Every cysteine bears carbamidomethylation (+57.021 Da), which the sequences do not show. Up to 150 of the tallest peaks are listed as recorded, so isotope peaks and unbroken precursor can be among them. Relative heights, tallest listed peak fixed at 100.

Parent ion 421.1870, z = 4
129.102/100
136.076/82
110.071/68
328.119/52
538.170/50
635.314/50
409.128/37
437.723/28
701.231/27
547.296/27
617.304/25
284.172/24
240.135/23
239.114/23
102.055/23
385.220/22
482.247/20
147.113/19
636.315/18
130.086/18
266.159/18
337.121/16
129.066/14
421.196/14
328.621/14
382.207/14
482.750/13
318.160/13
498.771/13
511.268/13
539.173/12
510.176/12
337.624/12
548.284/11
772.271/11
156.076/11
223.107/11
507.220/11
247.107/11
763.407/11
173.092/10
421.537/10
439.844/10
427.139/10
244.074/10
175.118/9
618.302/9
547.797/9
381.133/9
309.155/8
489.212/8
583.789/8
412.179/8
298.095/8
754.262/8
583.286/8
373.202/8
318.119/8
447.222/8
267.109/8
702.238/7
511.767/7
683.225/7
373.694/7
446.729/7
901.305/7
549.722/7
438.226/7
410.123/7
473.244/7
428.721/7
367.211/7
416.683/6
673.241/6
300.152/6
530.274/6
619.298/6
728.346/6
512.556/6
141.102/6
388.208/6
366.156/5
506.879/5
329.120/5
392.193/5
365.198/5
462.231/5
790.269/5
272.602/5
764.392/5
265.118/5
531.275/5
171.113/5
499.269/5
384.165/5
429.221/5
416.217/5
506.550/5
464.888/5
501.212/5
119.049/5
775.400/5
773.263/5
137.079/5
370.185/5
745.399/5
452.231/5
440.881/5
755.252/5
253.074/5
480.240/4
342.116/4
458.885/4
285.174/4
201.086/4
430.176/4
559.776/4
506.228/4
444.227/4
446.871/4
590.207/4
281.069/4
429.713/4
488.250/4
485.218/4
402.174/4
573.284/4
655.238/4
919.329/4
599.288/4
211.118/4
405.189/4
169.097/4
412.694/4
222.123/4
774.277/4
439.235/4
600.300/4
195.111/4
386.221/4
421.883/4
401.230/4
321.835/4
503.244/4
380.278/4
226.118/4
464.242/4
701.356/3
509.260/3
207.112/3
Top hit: ECHEYAEKSYTHK 99%
Mods: only the fixed ones | Monoisotopic mass: 1680.7202 Da | Bonds covered: 10 of 12
Ion assignments:
mz,ion
147.113,y1
284.172,y2
385.220,y3
548.284,y4
635.314,y5
318.160,y5(2+)
763.407,y6
382.207,y6(2+)
446.729,y7(2+)
482.247,y8(2+)
321.835,y8(3+)
464.888,y11(3+)
427.139,b3
919.329,b7
129.102,y1-H2O
130.086,y1-NH3
266.159,y2-H2O
367.211,y3-H2O
530.274,y4-H2O
617.304,y5-H2O
309.155,y5-H2O(2+)
745.399,y6-H2O
373.202,y6-H2O(2+)
373.694,y6-NH3(2+)
437.723,y7-H2O(2+)
473.244,y8-H2O(2+)
409.128,b3-H2O
538.170,b4-H2O
701.231,b5-H2O
772.271,b6-H2O
901.305,b7-H2O
102.055,a1
416.683,prec-H2O(4+)
173.092,internal AE-CO
201.086,internal AE
211.118,internal TH-CO
239.114,internal TH
247.107,internal YT-H2O
265.118,internal YT
267.109,internal HE
298.095,internal CH
384.165,internal YTH-H2O
402.174,internal YTH
416.217,internal AEKS
489.212,internal SYTH
501.212,internal HEYA
110.071,Imm-H
136.076,Imm-Y
137.079,Imm-Y 13C
285.174,y2 13C
386.221,y3 13C
438.226,y7-H2O(2+) 13C
482.750,y8(2+) 13C
539.173,b4-H2O 13C
618.302,y5-H2O 13C
636.315,y5 13C
702.238,b5-H2O 13C

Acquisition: Conditions of this sample: run type: standard. The method of fragmentation was HCD. These are synthetic peptides, not a digest.